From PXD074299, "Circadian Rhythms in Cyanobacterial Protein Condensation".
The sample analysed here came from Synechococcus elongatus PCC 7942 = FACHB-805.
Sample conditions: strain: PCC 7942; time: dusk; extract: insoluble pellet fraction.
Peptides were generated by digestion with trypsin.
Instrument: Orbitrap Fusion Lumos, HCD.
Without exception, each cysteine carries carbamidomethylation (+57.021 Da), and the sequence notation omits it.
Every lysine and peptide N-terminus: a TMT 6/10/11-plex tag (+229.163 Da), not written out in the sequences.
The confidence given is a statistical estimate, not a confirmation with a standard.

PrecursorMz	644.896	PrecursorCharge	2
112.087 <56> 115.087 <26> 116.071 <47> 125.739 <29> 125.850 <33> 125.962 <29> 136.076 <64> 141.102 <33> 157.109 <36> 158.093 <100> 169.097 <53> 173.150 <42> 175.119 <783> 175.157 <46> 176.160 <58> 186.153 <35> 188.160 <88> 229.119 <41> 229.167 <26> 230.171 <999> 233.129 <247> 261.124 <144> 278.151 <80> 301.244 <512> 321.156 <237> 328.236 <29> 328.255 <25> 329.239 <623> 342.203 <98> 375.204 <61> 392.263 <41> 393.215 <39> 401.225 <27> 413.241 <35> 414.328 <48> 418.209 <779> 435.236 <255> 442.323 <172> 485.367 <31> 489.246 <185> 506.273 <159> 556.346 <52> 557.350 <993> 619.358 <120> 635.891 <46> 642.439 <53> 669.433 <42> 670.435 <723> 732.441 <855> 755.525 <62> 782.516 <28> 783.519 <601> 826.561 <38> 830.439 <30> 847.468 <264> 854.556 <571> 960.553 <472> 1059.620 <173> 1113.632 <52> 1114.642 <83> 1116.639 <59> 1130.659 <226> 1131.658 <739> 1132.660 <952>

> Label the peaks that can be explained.
112.087 is R-17 immonium | 136.076 is Y immonium | 141.102 is int AP-28 | 157.109 is y1-18 | 158.093 is y1-17 | 169.097 is int AP | 175.119 is y1 | 229.119 is int ID | 230.171 is tag ion | 233.129 is int PY-28 | 261.124 is int PY | 301.244 is a1 | 321.156 is y2-17 | 329.239 is b1 | 342.203 is int IDL | 413.241 is int DLLA | 414.328 is a2 | 418.209 is y3-17 | 435.236 is y3 | 442.323 is b2 | 489.246 is y4-17 | 506.273 is y4 | 557.350 is b3 | 619.358 is y5 | 635.891 is prec-18(2+) | 642.439 is a4 | 670.435 is b4 | 732.441 is y6 | 755.525 is a5 | 783.519 is b5 | 826.561 is a6 | 830.439 is y7-17 | 847.468 is y7 | 854.556 is b6 | 960.553 is y8

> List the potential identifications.
VIDLLAPYR
Certainty: 99%
Other contenders: n/a

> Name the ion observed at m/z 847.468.
m/z 847.468 is y7: the last 7 residues (DLLAPYR), charge 1+.

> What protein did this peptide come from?
ATP synthase subunit beta (atpD, Q31KS4), residues 145 to 153.